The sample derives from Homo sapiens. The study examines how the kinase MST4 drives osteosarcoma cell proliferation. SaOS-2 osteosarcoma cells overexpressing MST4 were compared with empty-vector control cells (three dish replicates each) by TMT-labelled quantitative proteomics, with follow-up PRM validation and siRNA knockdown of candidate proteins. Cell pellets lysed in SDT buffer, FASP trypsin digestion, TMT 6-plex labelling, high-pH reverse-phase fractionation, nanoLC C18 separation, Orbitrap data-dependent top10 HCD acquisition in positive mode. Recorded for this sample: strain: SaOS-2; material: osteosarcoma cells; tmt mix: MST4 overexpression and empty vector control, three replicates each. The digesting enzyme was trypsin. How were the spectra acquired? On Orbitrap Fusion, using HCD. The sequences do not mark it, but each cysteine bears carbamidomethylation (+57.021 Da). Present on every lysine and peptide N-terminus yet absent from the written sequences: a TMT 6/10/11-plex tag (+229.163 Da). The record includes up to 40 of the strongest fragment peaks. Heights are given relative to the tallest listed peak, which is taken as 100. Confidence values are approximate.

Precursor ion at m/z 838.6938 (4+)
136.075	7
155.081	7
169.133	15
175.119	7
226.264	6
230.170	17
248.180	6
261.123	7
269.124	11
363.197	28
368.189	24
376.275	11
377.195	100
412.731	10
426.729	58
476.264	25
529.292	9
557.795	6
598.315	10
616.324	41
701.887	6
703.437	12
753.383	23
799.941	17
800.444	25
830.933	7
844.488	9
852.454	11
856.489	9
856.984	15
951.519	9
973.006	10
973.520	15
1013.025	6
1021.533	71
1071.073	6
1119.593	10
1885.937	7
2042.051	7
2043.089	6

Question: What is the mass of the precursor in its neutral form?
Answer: It comes to 3350.746 Da, via (m/z − 1.00728) × 4.

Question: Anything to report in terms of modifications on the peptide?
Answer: Negative.

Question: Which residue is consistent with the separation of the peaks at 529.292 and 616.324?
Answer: The peaks are 87.032 apart, matching serine (S) with residue mass 87.032.

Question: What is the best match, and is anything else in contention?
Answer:
1) NNASHVVYPVPGNLEEEEWVRPVMK, 99%

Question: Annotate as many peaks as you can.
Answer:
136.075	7 Y immonium
155.081	7 int. PG
169.133	15 none
175.119	7 none
226.264	6 none
230.170	17 intact tag
248.180	6 none
261.123	7 int. YP
269.124	11 int. PGN
363.197	28 none
368.189	24 b5-H2O^2
376.275	11 y1
377.195	100 b5^2
412.731	10 none
426.729	58 b6^2
476.264	25 b7^2
529.292	9 b3
557.795	6 b8^2
598.315	10 b4-H2O
616.324	41 b4
701.887	6 y9^2
703.437	12 y4
753.383	23 b5
799.941	17 none
800.444	25 none
830.933	7 y11^2
844.488	9 none
852.454	11 b6
856.489	9 none
856.984	15 none
951.519	9 b7
973.006	10 y14^2
973.520	15 none
1013.025	6 y15-NH3^2
1021.533	71 y15^2
1071.073	6 y16^2
1119.593	10 y17^2
1885.937	7 none
2042.051	7 y15
2043.089	6 none

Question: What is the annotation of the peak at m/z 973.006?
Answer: The signal at m/z 973.006 corresponds to y14^2, namely the last 14 residues (GNLEEEEWVRPVMK), charge 2+.

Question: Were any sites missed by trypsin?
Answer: Missed sites: 0.